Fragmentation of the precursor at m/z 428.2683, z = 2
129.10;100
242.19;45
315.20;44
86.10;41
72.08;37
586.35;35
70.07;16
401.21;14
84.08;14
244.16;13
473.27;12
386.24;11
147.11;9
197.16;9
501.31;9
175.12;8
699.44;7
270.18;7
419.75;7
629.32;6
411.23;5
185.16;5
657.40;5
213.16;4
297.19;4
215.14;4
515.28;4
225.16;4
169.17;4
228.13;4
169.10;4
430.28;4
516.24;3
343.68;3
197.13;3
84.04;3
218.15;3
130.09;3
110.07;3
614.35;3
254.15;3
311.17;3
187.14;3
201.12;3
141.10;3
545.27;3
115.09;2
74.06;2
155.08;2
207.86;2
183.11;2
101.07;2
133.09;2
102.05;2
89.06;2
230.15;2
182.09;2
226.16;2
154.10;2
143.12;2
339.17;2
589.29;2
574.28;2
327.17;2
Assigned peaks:
70.07,imm(P)
72.08,imm(V)
84.08,imm(K-NH3)
86.10,imm(L/I)
129.10,a_1
130.09,y_1-NH3
141.10,int(AP-CO)
147.11,y_1
169.10,int(AP)
201.12,y_2-NH3
218.15,y_2
228.13,y_5-H2O^2
242.19,a_2
270.18,b_2
297.19,y_3-H2O
315.20,y_3
327.17,int(SAPA)
386.24,y_4
473.27,y_5
586.35,y_6
699.44,y_7
Interpretation: [+57.0215]-VIISAPAK (probable, 90%)
Monoisotopic mass: 854.5226 Da; Precursor mass error: -0.6 ppm; Share of listed intensity explained: 70%; From protein: Glyceraldehyde-3-phosphate dehydrogenase (RAM_14220, A0A9R0NVE4); Residues: 118-125; Neutral mass: 854.522 Da; Order not fixed by the main ion series: none

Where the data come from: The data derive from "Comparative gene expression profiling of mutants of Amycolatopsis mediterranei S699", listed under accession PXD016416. Sample: Amycolatopsis mediterranei S699. The sample: material: cells. The digest was prepared with trypsin. Instrument of acquisition: Q Exactive.